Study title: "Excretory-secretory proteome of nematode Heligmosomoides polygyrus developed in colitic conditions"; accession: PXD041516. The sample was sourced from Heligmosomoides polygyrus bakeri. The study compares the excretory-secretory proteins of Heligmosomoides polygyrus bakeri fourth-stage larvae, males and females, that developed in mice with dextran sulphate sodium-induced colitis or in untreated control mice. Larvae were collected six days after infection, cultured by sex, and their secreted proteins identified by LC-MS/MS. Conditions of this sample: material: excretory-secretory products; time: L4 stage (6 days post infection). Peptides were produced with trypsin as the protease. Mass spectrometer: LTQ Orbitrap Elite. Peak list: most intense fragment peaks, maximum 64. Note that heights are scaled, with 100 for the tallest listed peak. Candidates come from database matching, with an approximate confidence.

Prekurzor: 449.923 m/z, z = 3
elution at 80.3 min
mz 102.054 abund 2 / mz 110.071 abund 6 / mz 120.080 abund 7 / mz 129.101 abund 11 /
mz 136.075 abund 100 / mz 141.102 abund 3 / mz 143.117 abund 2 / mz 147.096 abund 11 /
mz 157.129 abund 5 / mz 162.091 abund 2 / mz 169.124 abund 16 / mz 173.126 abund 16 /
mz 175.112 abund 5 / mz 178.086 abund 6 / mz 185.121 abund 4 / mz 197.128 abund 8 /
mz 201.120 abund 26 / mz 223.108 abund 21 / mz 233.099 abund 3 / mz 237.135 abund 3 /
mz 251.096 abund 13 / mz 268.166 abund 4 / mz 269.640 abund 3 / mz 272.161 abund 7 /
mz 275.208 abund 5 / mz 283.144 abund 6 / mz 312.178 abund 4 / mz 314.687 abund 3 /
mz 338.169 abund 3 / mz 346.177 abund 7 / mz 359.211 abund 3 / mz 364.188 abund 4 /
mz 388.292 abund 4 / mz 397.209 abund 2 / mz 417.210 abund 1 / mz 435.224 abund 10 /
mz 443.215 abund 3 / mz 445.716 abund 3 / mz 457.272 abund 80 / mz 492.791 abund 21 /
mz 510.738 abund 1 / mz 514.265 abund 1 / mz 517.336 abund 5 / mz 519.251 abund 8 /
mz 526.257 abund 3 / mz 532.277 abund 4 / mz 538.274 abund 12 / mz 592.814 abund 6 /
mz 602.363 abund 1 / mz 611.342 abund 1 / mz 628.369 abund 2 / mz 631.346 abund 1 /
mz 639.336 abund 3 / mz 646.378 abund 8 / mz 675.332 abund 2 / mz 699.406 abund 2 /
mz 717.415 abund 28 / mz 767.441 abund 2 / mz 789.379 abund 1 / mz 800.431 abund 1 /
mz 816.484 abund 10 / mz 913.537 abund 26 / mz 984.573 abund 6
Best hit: YSLAPVAEELKK
Assignment confidence: 99%
Modified residues: none
Formula: C62H102N14O19
Cleavages seen: 8 of 11
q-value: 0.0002
Protein's organism: Heligmosomoides polygyrus
Ion assignments:
mz 102.054 abund 2 "E immonium" / mz 110.071 abund 6 "n/a" / mz 120.080 abund 7 "n/a" / mz 129.101 abund 11 "y_1-H2O" /
mz 136.075 abund 100 "Y immonium" / mz 141.102 abund 3 "n/a" / mz 143.117 abund 2 "n/a" / mz 147.096 abund 11 "n/a" /
mz 157.129 abund 5 "n/a" / mz 162.091 abund 2 "n/a" / mz 169.124 abund 16 "n/a" / mz 173.126 abund 16 "n/a" /
mz 175.112 abund 5 "n/a" / mz 178.086 abund 6 "n/a" / mz 185.121 abund 4 "n/a" / mz 197.128 abund 8 "int. PV" /
mz 201.120 abund 26 "n/a" / mz 223.108 abund 21 "a_2" / mz 233.099 abund 3 "n/a" / mz 237.135 abund 3 "n/a" /
mz 251.096 abund 13 "n/a" / mz 268.166 abund 4 "int. APV" / mz 269.640 abund 3 "n/a" / mz 272.161 abund 7 "int. SLA" /
mz 275.208 abund 5 "y_2" / mz 283.144 abund 6 "n/a" / mz 312.178 abund 4 "n/a" / mz 314.687 abund 3 "y_5-H2O++" /
mz 338.169 abund 3 "n/a" / mz 346.177 abund 7 "b_3-H2O" / mz 359.211 abund 3 "y_6++" / mz 364.188 abund 4 "b_3" /
mz 388.292 abund 4 "y_3" / mz 397.209 abund 2 "int. PVAE" / mz 417.210 abund 1 "b_4-H2O" / mz 435.224 abund 10 "b_4" /
mz 443.215 abund 3 "int. AEEL" / mz 445.716 abund 3 "n/a" / mz 457.272 abund 80 "y_8++" / mz 492.791 abund 21 "y_9++" /
mz 510.738 abund 1 "n/a" / mz 514.265 abund 1 "b_5-H2O" / mz 517.336 abund 5 "y_4" / mz 519.251 abund 8 "n/a" /
mz 526.257 abund 3 "n/a" / mz 532.277 abund 4 "b_5" / mz 538.274 abund 12 "n/a" / mz 592.814 abund 6 "b_11-NH3++" /
mz 602.363 abund 1 "n/a" / mz 611.342 abund 1 "n/a" / mz 628.369 abund 2 "y_5-H2O" / mz 631.346 abund 1 "b_6" /
mz 639.336 abund 3 "int. PVAEEL" / mz 646.378 abund 8 "y_5" / mz 675.332 abund 2 "n/a" / mz 699.406 abund 2 "y_6-H2O" /
mz 717.415 abund 28 "y_6" / mz 767.441 abund 2 "n/a" / mz 789.379 abund 1 "n/a" / mz 800.431 abund 1 "n/a" /
mz 816.484 abund 10 "y_7" / mz 913.537 abund 26 "y_8" / mz 984.573 abund 6 "y_9"